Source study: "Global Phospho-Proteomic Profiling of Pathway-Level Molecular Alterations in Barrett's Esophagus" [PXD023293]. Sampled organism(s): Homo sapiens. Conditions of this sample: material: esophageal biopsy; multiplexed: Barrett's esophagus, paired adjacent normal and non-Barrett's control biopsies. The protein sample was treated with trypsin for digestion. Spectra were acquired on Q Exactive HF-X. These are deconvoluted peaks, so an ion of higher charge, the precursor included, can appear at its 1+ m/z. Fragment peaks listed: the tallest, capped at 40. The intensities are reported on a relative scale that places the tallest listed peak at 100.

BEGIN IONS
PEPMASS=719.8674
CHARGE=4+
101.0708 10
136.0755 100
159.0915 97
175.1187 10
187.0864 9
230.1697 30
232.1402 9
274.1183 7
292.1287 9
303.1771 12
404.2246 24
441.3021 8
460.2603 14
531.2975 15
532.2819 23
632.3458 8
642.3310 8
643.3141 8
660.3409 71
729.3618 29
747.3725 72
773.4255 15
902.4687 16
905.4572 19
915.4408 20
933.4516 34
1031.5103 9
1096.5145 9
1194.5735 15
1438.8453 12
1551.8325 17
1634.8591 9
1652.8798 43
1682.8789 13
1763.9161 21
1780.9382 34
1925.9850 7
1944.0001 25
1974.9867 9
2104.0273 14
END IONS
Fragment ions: 101.0708 is imm. Q; 136.0755 is imm. Y; 159.0915 is imm. W; 175.1187 is y1; 230.1697 is whole tag; 232.1402 is y2; 274.1183 is int SW; 292.1287 is int YQ; 303.1771 is y3; 404.2246 is y4; 460.2603 is b2; 531.2975 is b3; 532.2819 is y5; 632.3458 is a4; 642.3310 is b4-H2O; 643.3141 is y6-NH3; 660.3409 is b4; 729.3618 is b5-H2O; 747.3725 is b5; 773.4255 is y7; 902.4687 is y8; 905.4572 is a6; 915.4408 is b6-H2O; 933.4516 is b6; 1031.5103 is y9; 1096.5145 is b7; 1194.5735 is y10; 1551.8325 is y11; 1634.8591 is y12-H2O; 1652.8798 is y12; 1682.8789 is b10; 1763.9161 is y13-NH3; 1780.9382 is y13; 1925.9850 is y14-H2O; 1944.0001 is y14; 1974.9867 is b12; 2104.0273 is b13
Top candidate: (tmt)-TEAESWYQTK(tmt)YEELQQTAGR
Conf.: 99%
Modifications: a TMT 6/10/11-plex tag on the N-terminus and a TMT 6/10/11-plex tag on K10; Monoisotopic mass: 2875.4394 Da; Precursor error: +0.4 ppm; Bonds covered: 17 of 19; Protein: Keratin, type II cytoskeletal 5 (KRT5, P13647); Organism: Homo sapiens